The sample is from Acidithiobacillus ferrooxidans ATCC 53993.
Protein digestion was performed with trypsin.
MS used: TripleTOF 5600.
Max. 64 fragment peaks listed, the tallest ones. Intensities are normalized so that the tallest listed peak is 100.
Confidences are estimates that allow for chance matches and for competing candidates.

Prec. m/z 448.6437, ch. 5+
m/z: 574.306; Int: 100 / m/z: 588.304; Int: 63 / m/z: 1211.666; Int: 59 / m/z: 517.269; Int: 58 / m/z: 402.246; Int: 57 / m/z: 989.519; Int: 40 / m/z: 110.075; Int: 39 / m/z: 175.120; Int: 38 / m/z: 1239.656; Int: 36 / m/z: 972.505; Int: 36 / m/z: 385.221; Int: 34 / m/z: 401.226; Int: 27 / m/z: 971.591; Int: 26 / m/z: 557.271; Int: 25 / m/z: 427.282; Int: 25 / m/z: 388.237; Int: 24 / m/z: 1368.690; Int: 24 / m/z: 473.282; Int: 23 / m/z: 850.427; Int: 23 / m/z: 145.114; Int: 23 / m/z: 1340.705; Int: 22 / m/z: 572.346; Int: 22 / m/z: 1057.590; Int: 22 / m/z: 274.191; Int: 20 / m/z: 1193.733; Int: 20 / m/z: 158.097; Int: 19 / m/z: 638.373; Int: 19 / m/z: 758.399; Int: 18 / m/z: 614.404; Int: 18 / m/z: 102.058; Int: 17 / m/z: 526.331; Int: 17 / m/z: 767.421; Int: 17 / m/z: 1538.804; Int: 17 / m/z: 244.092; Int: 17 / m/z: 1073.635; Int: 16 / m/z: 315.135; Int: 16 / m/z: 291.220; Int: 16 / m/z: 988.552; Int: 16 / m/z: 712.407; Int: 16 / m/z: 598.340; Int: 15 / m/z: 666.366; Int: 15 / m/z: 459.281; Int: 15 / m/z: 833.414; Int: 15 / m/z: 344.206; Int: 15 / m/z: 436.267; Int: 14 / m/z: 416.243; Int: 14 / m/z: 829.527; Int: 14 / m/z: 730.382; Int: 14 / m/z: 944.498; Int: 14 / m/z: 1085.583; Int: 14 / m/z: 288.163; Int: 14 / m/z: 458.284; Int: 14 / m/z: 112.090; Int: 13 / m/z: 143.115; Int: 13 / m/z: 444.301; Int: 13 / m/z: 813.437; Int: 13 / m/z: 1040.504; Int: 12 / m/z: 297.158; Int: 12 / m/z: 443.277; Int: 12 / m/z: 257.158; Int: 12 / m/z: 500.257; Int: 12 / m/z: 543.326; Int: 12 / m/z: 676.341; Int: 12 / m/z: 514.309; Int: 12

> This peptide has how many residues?
A total of 19 residues.

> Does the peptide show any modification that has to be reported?
Yes, the peptide has an iTRAQ 4-plex tag on the N-terminus.

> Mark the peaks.
175.120 y1
274.191 y2
402.246 y3
517.269 y4
588.304 y5
459.281 b3
574.306 b4
833.414 b7
989.519 b8
1239.656 b10
1368.690 b11
1538.804 b13
257.158 y2-NH3
385.221 y3-NH3
557.271 b4-NH3
758.399 b6-H2O
972.505 b8-NH3
1085.583 b9-NH3
676.341 b11-NH3^2
1211.666 a10
1340.705 a11
244.092 internal DQ

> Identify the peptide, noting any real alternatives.
(+144.10)-RGTDTTGRLHELGIADQVR, probability 99%
Apparently also in the isolation window: (+144.10)-AQGLTDAVLRR/3 at m/z 448.60, with b3 401.226, y3 444.301, b4 514.309, y5 614.404, b6 730.382